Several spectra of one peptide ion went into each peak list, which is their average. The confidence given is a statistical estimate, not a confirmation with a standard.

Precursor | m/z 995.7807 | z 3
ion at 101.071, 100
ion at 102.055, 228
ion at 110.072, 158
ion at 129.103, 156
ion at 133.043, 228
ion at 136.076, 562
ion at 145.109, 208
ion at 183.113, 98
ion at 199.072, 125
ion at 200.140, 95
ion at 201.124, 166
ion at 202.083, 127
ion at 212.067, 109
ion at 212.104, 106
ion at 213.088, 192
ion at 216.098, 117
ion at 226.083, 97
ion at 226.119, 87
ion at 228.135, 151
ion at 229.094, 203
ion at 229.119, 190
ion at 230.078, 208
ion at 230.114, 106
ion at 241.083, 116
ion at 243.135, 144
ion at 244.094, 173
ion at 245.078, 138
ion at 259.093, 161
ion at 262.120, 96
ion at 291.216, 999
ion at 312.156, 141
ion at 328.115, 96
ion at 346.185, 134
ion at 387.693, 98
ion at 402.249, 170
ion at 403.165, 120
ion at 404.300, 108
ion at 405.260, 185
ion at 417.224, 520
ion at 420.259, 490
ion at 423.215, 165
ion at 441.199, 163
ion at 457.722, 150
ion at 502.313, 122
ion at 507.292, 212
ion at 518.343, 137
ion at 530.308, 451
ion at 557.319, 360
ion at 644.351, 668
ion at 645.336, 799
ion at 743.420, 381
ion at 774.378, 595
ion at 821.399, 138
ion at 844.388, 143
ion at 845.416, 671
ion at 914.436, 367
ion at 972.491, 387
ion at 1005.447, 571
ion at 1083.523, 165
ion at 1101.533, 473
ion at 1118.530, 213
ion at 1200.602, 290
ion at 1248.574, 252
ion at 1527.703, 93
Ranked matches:
* (itraq4)-SNALDEAC(cam)LELS(ph)EEVENDVSHEK(itraq4) (0.99)
Modified residues: an iTRAQ 4-plex tag on the N-terminus, carbamidomethylation on C8, phosphorylation on S12 and an iTRAQ 4-plex tag on K23
Formula: C114[13C]6H194N31[15N]2O51PS
Monoisotopic mass: 2984.3202 Da
Explained intensity: 70%
Bond coverage: 16 of 22
Order not fixed by the main ion series: S1-N2, E10-E14, N17-D18
Annotated peaks:
* 102.055 = Imm-E
* 110.072 = Imm-H
* 133.043 = Imm-C(cam)
* 145.109 = whole tag
* 201.124 = int. LD-CO
* 202.083 = int. ND-CO
* 216.098 = int. EN-CO
* 226.083 = int. EN-H2O
* 229.119 = int. LD
* 230.078 = int. ND
* 241.083 = int. EE-H2O
* 243.135 = int. LE
* 244.094 = int. EN
* 245.078 = int. DE
* 259.093 = int. EE
* 291.216 = y1
* 346.185 = b2
* 402.249 = y2-H2O
* 403.165 = int. C(cam)LE
* 417.224 = b3
* 420.259 = y2
* 502.313 = a4
* 530.308 = b4
* 557.319 = y3
* 644.351 = y4
* 645.336 = b5
* 743.420 = y5
* 774.378 = b6
* 845.416 = b7
* 972.491 = y7
* 1005.447 = b8
* 1083.523 = y8-H2O
* 1101.533 = y8
* 1118.530 = b9
* 1200.602 = y9

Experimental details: organism=Plasmodium falciparum. Fragmented by HCD.